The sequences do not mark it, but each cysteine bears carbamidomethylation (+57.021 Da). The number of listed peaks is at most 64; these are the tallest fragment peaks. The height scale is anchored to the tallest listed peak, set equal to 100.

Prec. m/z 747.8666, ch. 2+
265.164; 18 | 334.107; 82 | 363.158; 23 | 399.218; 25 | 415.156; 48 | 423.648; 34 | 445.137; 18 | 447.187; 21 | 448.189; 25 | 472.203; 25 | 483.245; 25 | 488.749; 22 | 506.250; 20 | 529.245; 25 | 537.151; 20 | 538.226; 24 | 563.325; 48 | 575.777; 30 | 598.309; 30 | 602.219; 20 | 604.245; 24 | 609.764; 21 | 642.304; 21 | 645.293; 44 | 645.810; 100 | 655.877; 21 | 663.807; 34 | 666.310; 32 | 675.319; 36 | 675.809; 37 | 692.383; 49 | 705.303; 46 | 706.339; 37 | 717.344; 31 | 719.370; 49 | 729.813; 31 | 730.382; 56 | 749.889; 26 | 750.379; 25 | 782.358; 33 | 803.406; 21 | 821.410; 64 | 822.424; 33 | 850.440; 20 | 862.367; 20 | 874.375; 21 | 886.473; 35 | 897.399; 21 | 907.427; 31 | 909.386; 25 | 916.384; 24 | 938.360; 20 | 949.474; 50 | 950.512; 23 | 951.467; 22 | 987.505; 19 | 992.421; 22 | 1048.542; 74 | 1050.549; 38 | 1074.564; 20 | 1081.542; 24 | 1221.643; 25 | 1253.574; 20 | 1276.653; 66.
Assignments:
563.33  y4
692.38  y5
821.41  y6
949.47  y7
1048.54  y8
1276.65  y10
334.11  b3
447.19  b4
803.41  y6-H2O
Sequence: AM(ox)DLVQEEFLQR
Posterior probability: 99%
Mods: oxidation on M2 | Chemical formula: C64H103N17O22S | Explained intensity: 23% | Bonds covered: 7 of 11 | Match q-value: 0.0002 | Source protein: MYG1 exonuclease (Myg1, Q9JK81) | Protein positions: 219-230 | Precursor neutral mass: 1493.719 Da | Order not fixed by the main ion series: A1-M2, F9-R12

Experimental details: The origin of the sample is Mus musculus. For digestion, trypsin was used. Which instrument? timsTOF Pro. The peak lists were processed by MaxQuant, which moves fragments of known charge to their 1+ m/z.